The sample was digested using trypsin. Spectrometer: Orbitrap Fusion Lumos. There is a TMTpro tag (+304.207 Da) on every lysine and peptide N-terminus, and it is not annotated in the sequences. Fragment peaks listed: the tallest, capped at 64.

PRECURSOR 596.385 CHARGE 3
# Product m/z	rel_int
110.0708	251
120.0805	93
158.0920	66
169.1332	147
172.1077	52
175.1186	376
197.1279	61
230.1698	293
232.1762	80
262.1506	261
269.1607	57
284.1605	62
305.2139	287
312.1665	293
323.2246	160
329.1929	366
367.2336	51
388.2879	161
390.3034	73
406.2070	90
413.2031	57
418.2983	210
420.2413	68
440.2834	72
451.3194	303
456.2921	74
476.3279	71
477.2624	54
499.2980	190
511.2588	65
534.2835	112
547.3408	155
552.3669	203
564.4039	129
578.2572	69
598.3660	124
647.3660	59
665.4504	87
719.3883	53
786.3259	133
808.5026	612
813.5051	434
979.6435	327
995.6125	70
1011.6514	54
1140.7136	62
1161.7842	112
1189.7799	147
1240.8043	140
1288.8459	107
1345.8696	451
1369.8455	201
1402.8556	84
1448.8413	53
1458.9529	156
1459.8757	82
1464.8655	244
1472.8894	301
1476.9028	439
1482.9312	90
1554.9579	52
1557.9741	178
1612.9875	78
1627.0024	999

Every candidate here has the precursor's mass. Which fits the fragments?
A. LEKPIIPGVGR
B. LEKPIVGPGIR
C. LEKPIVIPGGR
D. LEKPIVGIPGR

Answer D: LEKPIVGIPGR. In terms of matched b and y ions, the counts are 9 for A, 12 for B, 11 for C and 14 for D.

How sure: 0.99
Peak identities:
158.0920 → y_1-17
175.1186 → y_1
305.2139 → tag ion
312.1665 → y_3-17
329.1929 → y_3
367.2336 → internal PIVG
390.3034 → a_1
418.2983 → b_1
499.2980 → y_5
547.3408 → b_2
598.3660 → y_6
808.5026 → y_8
979.6435 → b_3
1161.7842 → a_5
1189.7799 → b_5
1240.8043 → y_9
1288.8459 → b_6
1345.8696 → b_7
1369.8455 → y_10
1458.9529 → b_8